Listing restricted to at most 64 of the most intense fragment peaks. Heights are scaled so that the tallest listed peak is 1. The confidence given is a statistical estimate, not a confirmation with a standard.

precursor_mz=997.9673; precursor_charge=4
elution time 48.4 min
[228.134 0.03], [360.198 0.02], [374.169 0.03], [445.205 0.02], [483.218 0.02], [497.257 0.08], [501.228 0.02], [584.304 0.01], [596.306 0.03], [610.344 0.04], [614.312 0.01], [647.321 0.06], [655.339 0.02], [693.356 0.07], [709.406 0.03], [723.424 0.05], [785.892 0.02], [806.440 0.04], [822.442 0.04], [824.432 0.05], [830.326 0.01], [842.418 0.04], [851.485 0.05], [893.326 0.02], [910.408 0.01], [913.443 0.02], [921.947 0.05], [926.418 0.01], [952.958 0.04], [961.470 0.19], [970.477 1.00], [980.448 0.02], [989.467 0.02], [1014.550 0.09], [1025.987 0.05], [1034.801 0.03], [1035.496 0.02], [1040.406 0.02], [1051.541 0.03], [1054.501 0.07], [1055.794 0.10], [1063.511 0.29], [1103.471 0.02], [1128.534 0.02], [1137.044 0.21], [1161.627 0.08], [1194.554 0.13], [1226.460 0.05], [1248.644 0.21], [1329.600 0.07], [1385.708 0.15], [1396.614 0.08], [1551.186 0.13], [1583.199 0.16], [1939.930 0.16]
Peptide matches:
1. GVAIDGTPLPFEAGEM[Oxidation]DFGEPGTNGQHSFYQLIHQGR, probability 99%
Chemical formula: C176H258N48O57S
Monoisotopic mass: 3987.8486 Da
Precursor mass error: -2.1 ppm
Intensity explained: 84%
Cleavages seen: 19 of 36
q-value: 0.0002
Neutral mass: 3987.840 Da
Fragment assignments:
b3	228.134
y3	360.198
internal PFE	374.169
internal PFEA	445.205
y4	497.257
internal PLPFE	584.304
b7-H2O	596.306
y5	610.344
b7	614.312
y17³⁺	647.321
internal PLPFEA	655.339
y11²⁺	693.356
y6	723.424
y13²⁺	785.892
b9-H2O	806.440
y7	851.485
y16-NH3²⁺	913.443
y16²⁺	921.947
y17-H2O²⁺	961.470
y17²⁺	970.477
y8	1014.550
y18-H2O²⁺	1025.987
y19-H2O²⁺	1054.501
y28³⁺	1055.794
y19²⁺	1063.511
y20-NH3²⁺	1128.534
y20²⁺	1137.044
y9	1161.627
y21²⁺	1194.554
y10	1248.644
y11	1385.708
y25²⁺	1396.614
y28²⁺	1583.199
y17	1939.930

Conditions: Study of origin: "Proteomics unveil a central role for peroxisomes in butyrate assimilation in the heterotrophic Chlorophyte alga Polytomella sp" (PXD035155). The specimen is from Polytomella sp. SAG 198.80. The sample: strain: SAG 198.80; material: cells; medium: HBP medium with butyrate (1 gC/L); time: exponential growth phase. The digest was prepared with trypsin. Tandem mass spectra were obtained on Q Exactive HF.